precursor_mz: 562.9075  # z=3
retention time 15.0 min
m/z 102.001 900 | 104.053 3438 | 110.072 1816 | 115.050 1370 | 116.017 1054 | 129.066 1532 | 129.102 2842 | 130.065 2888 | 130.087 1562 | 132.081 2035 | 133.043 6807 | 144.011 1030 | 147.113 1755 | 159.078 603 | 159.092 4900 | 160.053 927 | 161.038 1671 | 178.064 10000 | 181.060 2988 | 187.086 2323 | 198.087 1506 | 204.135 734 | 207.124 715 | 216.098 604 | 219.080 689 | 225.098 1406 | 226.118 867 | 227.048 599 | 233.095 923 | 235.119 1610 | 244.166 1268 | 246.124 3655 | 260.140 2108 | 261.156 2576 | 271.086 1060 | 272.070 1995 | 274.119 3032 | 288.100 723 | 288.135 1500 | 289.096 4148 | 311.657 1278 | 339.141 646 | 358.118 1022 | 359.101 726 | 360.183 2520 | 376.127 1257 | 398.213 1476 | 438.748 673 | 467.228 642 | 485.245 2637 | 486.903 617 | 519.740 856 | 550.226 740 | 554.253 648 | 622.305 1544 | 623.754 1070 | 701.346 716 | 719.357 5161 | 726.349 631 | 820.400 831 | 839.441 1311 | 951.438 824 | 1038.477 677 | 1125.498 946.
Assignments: 133.043 a(1); 719.357 y(6); 159.092 imm(W); 289.096 b(2); 246.124 int. SW-CO; 104.053 imm(M); 274.119 int. SW; 129.102 y(1)-H2O; 485.245 y(4); 261.156 y(2); 360.183 y(6)++; 272.070 b(2)-NH3; 110.072 imm(H); 147.113 y(1); 235.119 int. PH; 130.087 y(1)-NH3; 622.305 y(5); 198.087 int. QS-H2O; 398.213 y(3); 225.098 int. HS; 311.657 y(5)++; 376.127 b(3); 271.086 b(2)-H2O; 358.118 b(3)-H2O; 1125.498 y(10); 233.095 int. MT; 519.740 y(9)++; 820.400 y(7); 951.438 y(8); 359.101 b(3)-NH3; 701.346 y(6)-H2O; 207.124 int. PH-CO; 219.080 int. SM; 1038.477 y(9); 554.253 y(10)-H2O++; 339.141 int. SHN; 467.228 y(4)-H2O; 216.098 int. QS
ID: C[Carbamidomethyl]QSWSSMTPHSHNK (prob. 99%)
Formula: C69H103N23O23S2 | Share of listed intensity explained: 63% | Bonds covered: 12 of 13 | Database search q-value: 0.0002 | Source protein: Plasminogen (LOC106571394, A0A1S3MAB2) | Protein positions: 391-404 | Species: Salmo salar | Residues whose order the peaks leave open: C1-Q2

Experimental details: The specimen is from Salmo salar. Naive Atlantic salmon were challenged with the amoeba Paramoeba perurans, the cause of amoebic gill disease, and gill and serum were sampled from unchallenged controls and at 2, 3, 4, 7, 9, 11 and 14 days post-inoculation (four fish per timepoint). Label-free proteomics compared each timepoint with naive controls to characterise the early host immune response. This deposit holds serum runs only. The sample: material: blood serum. Peptides were produced with trypsin as the protease. Fragmentation by HCD; spectra measured on Q Exactive.